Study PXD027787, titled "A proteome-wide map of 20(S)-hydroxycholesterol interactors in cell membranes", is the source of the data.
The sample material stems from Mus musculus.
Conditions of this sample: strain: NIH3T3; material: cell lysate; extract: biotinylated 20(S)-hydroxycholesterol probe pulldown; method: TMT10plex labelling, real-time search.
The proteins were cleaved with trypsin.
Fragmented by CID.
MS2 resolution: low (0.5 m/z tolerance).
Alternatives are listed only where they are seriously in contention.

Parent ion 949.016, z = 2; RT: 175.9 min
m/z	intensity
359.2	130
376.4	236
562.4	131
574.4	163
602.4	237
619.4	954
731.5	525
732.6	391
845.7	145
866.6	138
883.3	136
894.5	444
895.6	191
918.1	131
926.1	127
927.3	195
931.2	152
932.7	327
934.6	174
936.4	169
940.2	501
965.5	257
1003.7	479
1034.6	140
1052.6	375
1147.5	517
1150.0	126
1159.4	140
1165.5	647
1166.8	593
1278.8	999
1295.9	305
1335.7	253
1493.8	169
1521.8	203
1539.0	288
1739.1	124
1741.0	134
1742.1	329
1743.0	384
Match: [+229.1629]-EGWEYASLIGWK[+229.1629]
Probability correct: 0.99
Alternative assignments: none
Molecular formula: C85[13C]8H135N17[15N]2O23
Matched intensity: 76%
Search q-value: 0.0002
From protein: Myoferlin (Myof, Q69ZN7)
Location: 1036-1047
Protein's organism: Mus musculus
Measured neutral mass: 1896.017 Da
Peak identities: 376.4: y1 +K[+229.1629] | 562.4: y2 +W | 619.4: y3 +G | 732.6: y4 +I | 845.7: y5 +L | 932.7: y6 +S | 1003.7: y7 +A | 1166.8: y8 +Y | 1295.9: y9 +E | 1539.0: y11 +GW | 359.2: b1 +[+229.1629]-E | 602.4: b3 +GW | 731.5: b4 +E | 894.5: b5 +Y | 965.5: b6 +A | 1052.6: b7 +S | 1165.5: b8 +L | 1278.8: b9 +I | 1335.7: b10 +G | 1521.8: b11 +W | 1034.6: b7-H2O | 574.4: a3 | 866.6: a5 | 1493.8: a11 | 940.2: p-H2O(2+) | 895.6: b5 isotope